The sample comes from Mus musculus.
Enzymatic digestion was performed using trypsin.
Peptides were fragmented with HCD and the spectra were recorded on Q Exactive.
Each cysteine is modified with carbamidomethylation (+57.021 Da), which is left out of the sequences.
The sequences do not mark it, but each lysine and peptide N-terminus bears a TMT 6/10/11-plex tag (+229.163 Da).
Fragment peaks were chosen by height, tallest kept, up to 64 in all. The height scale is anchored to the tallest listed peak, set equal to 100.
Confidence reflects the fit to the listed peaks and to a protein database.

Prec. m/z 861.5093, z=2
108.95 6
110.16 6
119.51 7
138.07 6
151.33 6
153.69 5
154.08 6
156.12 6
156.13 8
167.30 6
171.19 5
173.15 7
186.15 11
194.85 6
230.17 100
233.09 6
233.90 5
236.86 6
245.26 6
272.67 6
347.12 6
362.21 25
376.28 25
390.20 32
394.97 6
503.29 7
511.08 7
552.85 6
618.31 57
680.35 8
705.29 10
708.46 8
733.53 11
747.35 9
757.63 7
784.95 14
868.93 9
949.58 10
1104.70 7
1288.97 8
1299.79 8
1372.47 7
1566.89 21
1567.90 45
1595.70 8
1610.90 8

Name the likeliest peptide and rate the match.
CLDEIEKK (confidence 98%)

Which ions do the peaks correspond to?
230.17: tag ion, 362.21: a1, 376.28: y1, 390.20: b1, 503.29: b2, 552.85: y5++, 618.31: b3, 733.53: y2, 747.35: b4, 1104.70: y5